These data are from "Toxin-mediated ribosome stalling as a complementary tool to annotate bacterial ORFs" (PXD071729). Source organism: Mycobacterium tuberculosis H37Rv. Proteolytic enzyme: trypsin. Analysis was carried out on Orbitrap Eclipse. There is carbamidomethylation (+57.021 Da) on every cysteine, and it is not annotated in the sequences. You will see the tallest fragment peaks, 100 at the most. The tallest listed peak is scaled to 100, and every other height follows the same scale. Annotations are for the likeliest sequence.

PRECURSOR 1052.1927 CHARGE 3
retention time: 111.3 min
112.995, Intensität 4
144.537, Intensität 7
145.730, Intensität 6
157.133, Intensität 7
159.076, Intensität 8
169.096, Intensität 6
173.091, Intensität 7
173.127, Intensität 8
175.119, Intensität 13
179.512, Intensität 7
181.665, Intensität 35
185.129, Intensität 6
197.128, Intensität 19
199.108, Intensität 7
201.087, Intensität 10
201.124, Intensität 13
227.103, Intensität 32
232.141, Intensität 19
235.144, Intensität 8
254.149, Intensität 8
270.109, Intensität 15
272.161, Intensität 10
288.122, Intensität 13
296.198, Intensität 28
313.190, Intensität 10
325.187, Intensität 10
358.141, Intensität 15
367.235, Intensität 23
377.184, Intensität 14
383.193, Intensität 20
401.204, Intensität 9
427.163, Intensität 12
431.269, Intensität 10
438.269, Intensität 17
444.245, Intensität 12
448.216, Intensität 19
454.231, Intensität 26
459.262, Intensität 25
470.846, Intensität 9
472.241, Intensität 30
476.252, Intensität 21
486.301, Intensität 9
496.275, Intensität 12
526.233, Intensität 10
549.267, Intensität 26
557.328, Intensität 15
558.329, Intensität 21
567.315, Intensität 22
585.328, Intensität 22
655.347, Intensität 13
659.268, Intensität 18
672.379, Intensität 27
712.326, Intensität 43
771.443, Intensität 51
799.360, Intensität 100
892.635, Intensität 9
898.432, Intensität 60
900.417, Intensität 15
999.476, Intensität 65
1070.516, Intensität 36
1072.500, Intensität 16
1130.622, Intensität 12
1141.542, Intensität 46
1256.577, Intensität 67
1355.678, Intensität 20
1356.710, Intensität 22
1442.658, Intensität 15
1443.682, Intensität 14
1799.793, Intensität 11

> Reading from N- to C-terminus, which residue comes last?
R, that is, arginine.

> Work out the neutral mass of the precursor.
The neutral mass is 3153.556 Da, from (m/z − 1.00728) × 3.

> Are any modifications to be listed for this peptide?
None.

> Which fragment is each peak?
int IA-CO = 157.133 | a2 = 173.091 | int SI-CO = 173.127 | y1 = 175.119 | int IA = 185.129 | int PV = 197.128 | int PE-CO = 199.108 | b2 = 201.087 | int SI = 201.124 | int PE = 227.103 | y2 = 232.141 | int SIA-H2O = 254.149 | b3-H2O = 270.109 | int SIA = 272.161 | b3 = 288.122 | int PVV = 296.198 | int VNV = 313.190 | int PEM = 358.141 | int YVN = 377.184 | b4-H2O = 383.193 | b4 = 401.204 | a5 = 444.245 | y4 = 448.216 | b5-H2O = 454.231 | int PVVY = 459.262 | b5 = 472.241 | int VYVN = 476.252 | y5 = 549.267 | a6 = 557.328 | int PVVYV = 558.329 | b6-H2O = 567.315 | b6 = 585.328 | int PEMSVD = 659.268 | y6 = 712.326 | y7 = 799.360 | y8 = 898.432 | y17++ = 900.417 | y9 = 999.476 | y10 = 1070.516 | y11 = 1141.542 | y12 = 1256.577 | y14 = 1442.658 | y17 = 1799.793

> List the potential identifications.
AESIALPVVYVNVPEMSVDAATVSYTSEGR
Reliability: confident, 99%

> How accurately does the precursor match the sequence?
The error is +0.7 ppm relative to the theoretical m/z of 1052.1919.